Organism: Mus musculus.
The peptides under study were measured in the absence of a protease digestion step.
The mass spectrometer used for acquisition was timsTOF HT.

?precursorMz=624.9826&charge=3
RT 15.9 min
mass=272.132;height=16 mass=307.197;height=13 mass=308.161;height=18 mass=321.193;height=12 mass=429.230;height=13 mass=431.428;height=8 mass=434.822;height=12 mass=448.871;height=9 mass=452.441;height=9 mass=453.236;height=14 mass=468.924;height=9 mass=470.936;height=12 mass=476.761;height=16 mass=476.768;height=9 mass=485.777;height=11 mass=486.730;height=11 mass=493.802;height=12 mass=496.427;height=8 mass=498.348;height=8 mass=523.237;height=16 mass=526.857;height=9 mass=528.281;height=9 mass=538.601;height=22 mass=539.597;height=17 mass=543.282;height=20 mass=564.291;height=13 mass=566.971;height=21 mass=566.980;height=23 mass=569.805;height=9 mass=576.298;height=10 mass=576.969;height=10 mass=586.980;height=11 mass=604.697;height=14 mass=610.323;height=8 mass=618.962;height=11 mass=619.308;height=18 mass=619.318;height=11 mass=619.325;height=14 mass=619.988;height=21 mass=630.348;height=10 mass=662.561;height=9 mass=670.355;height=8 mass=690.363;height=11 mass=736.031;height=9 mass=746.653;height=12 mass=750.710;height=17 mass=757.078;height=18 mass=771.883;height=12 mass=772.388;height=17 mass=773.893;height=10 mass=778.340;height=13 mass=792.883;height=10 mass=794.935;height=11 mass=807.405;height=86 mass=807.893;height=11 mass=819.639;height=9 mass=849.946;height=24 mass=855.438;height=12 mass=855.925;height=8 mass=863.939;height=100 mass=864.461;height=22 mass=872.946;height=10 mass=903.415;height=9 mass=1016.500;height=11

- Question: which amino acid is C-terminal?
  Q, that is, glutamine.

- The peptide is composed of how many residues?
  It contains 16 residues.

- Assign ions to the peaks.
  863.939 (b15²⁺); 807.405 (b14²⁺); 543.282 (b9²⁺); 619.308 (parent-NH3³⁺); 772.388 (b13²⁺ isotope); 272.132 (b2); 476.761 (b8-H2O²⁺); 429.230 (b7²⁺); 771.883 (b13²⁺); 321.193 (b5²⁺); 855.438 (b15-NH3²⁺); 1016.500 (y9); 485.777 (b8²⁺); 792.883 (y14-NH3²⁺); 528.281 (b4); 903.415 (y8)

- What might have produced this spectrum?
  1. RDQKLSELDDRADALQ | 0.99

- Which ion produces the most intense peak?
  m/z 863.939 = b15²⁺; the first 15 residues (RDQKLSELDDRADAL), charge 2+.

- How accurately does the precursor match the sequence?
  Calc. m/z 624.9852, error -4.1 ppm.

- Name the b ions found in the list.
  b2, b4, b5, b7, b8, b9, b13, b14 and b15.

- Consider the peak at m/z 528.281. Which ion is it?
  Identity of m/z 528.281: b4 - the first 4 residues (RDQK), charge 1+.